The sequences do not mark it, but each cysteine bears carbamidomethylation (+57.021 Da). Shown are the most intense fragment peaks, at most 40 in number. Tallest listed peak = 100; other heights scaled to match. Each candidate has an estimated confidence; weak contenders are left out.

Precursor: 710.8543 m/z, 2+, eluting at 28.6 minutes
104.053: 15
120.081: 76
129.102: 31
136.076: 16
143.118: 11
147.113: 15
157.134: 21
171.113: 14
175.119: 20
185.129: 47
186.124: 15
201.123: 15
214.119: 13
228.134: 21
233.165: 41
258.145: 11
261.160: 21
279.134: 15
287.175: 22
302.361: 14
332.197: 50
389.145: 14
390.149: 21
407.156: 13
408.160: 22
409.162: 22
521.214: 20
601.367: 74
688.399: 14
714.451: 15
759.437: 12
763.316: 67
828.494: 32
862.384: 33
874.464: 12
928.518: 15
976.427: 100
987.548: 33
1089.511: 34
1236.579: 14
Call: IAFINVNQGCER, probability 99%
Mods: only the fixed ones
Monoisotopic mass: 1419.6929 Da
Error: +0.8 ppm
Order not fixed by the main ion series: I1-A2, N7-Q8, G9-E11
Labelled peaks: 976.43: y8 | 120.08: immonium F | 763.32: y6 | 332.20: b3 | 185.13: b2 | 233.17: internal FI-CO | 1089.51: y9 | 862.38: y7 | 157.13: a2 | 228.13: internal IN | 261.16: internal FI | 175.12: y1 | 521.21: y4 | 186.12: internal NV-CO | 1236.58: y10 | 214.12: internal NV

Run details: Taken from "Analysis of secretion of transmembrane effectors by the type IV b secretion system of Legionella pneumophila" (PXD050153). Sample organism: Legionella pneumophila. Proteins were digested with trypsin. The instrument in this experiment was Q Exactive; ions were fragmented by HCD.